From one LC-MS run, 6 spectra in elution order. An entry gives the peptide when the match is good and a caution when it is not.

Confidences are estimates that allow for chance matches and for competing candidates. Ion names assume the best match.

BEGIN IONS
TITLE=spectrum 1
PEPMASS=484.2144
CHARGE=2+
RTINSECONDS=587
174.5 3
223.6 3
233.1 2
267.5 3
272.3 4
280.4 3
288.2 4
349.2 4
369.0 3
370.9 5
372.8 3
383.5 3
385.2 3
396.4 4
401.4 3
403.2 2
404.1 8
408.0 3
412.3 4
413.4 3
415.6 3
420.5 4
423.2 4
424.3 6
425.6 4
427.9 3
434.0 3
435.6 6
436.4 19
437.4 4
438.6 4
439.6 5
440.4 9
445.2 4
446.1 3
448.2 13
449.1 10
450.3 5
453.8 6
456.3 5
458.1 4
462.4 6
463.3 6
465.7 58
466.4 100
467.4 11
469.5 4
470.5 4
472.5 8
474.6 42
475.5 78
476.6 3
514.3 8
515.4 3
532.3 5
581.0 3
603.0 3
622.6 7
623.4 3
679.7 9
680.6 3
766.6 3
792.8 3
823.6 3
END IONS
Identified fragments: none
Ranking: no peptide assigned
Observed mass: 966.414 Da

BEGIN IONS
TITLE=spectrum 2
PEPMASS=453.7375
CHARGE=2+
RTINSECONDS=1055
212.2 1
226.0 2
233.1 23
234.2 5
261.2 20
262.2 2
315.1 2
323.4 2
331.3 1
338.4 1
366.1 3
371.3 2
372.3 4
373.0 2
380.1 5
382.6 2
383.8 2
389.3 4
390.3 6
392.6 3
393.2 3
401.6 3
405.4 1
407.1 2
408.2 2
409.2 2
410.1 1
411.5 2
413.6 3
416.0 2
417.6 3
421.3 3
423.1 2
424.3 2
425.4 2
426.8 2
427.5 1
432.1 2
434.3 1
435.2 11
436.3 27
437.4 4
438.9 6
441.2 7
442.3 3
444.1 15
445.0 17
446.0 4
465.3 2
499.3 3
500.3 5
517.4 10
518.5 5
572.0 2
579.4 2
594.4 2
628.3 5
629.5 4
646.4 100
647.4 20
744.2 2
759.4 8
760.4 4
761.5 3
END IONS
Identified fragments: {"a2": 233.1, "y2 or b2": 261.2, "y3": 389.3, "b3": 390.3, "prec-H2O 2+": 445.0, "y4-H2O": 499.3, "y4": 517.4, "y5": 646.4, "y5 13C": 647.4, "y6": 759.4, "b6": 760.4}
Ranking: {"FLEQQNK": "95%"}
Modifications: none; Formula: C40H63N11O13; Observed mass: 905.460 Da

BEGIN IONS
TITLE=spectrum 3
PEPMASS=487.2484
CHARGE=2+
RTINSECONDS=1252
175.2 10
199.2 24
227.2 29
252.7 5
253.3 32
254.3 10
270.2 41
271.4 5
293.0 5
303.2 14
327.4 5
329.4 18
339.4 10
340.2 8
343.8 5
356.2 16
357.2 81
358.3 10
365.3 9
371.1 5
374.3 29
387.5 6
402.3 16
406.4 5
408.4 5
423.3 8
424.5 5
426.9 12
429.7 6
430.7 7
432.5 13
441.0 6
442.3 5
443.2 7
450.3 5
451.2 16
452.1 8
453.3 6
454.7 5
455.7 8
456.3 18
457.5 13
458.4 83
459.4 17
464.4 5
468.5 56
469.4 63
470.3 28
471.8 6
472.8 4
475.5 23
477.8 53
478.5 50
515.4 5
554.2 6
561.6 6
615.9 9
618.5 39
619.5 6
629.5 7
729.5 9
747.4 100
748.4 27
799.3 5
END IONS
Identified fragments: {"y1": 175.2, "a2": 199.2, "b2": 227.2, "y2": 303.2, "b3": 356.2, "y6 2+": 374.3, "prec-H2O 2+": 477.8, "y5": 618.5, "y5 13C": 619.5, "y6": 747.4, "y6 13C": 748.4, "b7": 799.3}
Ranking: {"LLEGEEQR": "90%"}
Modifications: none; Formula: C40H68N12O16; Observed mass: 972.482 Da

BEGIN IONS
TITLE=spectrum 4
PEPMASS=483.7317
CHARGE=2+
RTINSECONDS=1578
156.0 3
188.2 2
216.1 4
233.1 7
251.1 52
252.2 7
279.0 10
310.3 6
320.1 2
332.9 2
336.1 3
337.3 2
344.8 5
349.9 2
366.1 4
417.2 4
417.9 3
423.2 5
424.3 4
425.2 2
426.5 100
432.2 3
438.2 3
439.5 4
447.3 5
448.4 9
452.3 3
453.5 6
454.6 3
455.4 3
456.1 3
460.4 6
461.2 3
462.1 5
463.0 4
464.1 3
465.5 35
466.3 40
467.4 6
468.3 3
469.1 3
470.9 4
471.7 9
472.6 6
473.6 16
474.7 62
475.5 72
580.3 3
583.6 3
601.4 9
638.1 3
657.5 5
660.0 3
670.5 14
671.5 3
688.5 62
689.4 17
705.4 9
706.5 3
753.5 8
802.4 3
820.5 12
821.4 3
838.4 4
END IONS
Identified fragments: {"a2": 251.1, "y2": 310.3, "b3": 366.1, "y6 2+": 426.5, "y3-H2O": 455.4, "prec-H2O 2+": 474.7, "y4": 601.4, "y5-H2O": 670.5, "y5-H2O 13C": 671.5, "y5": 688.5, "y5 13C": 689.4, "b6-H2O": 802.4, "b6": 820.5, "b6 13C": 821.4}
Ranking: {"DYSKYYK": "90%"}
Modifications: none; Formula: C46H63N9O14; Observed mass: 965.449 Da

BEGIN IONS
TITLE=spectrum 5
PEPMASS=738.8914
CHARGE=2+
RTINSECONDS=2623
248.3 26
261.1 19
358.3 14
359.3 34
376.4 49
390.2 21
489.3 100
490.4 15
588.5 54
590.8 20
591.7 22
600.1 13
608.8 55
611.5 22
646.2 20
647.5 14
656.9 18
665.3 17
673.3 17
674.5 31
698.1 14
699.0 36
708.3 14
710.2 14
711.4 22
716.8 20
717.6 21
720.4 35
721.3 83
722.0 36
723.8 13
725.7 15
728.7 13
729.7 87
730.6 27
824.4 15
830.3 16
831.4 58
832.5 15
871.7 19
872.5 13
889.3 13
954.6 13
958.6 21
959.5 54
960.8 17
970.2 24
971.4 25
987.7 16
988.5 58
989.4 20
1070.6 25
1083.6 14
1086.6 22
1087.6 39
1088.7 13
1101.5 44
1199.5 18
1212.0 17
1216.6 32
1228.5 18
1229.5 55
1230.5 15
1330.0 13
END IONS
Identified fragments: {"b2": 261.1, "y6 2+": 359.3, "b3": 390.2, "y10 2+": 608.8, "b5": 646.2, "y11 2+": 665.3, "prec-H2O 2+": 729.7, "y7": 831.4, "y7 13C": 832.5, "y8": 959.5, "b9-NH3": 1083.6, "y9": 1087.6, "y9 13C": 1088.7, "y10": 1216.6, "b10": 1229.5, "b10 13C": 1230.5}
Ranking: {"FLEQQNQVLETK": "98%"}
Modifications: none; Formula: C65H105N17O22; Observed mass: 1475.768 Da

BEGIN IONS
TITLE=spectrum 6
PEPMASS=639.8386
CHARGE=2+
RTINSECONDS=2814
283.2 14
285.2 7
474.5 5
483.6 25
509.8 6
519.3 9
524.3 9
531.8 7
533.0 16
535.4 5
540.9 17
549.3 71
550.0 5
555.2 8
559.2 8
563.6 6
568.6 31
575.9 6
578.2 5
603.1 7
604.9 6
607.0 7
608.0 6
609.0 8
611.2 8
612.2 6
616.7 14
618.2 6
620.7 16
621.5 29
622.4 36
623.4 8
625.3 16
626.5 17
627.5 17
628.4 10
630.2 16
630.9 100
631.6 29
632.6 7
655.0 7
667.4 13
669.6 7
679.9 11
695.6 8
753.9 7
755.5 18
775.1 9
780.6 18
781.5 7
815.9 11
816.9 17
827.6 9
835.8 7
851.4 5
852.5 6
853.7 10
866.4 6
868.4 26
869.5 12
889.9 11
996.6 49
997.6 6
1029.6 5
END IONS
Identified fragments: none
Ranking: not identified
Observed mass: 1277.663 Da

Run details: Organism: Magallana gigas. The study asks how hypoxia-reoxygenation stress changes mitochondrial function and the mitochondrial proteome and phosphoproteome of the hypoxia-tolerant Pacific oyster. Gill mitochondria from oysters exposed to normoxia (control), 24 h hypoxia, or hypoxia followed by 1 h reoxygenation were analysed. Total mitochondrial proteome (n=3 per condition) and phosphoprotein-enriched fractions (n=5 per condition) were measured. Recorded for this sample: material: gill mitochondria. Proteolysis was carried out with trypsin. Fragmentation was carried out by CID. Fragment tolerance: 0.5 m/z.